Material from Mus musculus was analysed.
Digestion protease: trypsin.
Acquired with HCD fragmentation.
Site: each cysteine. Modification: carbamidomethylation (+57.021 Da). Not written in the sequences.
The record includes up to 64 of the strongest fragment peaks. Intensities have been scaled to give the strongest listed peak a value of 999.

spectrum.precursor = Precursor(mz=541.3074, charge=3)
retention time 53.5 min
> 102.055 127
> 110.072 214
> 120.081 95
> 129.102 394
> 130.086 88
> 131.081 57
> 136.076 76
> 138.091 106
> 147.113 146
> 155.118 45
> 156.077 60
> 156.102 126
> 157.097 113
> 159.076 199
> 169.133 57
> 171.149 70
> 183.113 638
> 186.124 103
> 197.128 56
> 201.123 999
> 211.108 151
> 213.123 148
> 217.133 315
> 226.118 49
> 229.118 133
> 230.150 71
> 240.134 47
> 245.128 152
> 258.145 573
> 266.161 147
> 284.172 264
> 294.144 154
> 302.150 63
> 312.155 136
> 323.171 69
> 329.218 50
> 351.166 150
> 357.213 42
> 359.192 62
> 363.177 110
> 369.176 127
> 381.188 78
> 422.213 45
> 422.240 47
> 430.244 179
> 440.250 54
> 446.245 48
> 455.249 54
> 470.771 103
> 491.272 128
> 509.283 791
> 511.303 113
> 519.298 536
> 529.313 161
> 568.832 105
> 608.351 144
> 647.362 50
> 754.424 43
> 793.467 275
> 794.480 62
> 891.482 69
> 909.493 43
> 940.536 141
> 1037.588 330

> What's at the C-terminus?
Lysine (K).

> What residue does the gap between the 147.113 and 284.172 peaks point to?
A residue mass of 137.059, that of histidine (H), matches the observed gap of 137.059.

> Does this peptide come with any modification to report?
No, none.

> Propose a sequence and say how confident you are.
{"EVTGVVPFGKVPQHK": "99%"}

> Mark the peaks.
102.055 a1, 110.072 imm. H, 120.081 imm. F, 129.102 y1-H2O, 130.086 y1-NH3, 131.081 internal TG-CO, 147.113 y1, 157.097 internal GV, 159.076 internal TG, 169.133 internal VP-CO, 186.124 internal GK, 197.128 internal VP, 201.123 a2, 211.108 b2-H2O, 217.133 internal PF-CO, 226.118 internal PQ, 229.118 b2, 240.134 internal VTG-H2O, 245.128 internal PF, 258.145 internal VTG, 266.161 y2-H2O, 284.172 y2, 302.150 internal PFG, 312.155 b3-H2O, 357.213 internal VTGV, 363.177 internal PQH, 369.176 b4-H2O, 430.244 internal PFGK, 470.771 y8++, 491.272 y4-H2O, 509.283 y4, 519.298 y9++, 529.313 internal PFGKV, 568.832 y10++, 608.351 y5, 793.467 y7, 940.536 y8, 1037.588 y9

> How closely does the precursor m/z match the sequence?
The error is +1.0 ppm, given a calculated m/z of 541.3069.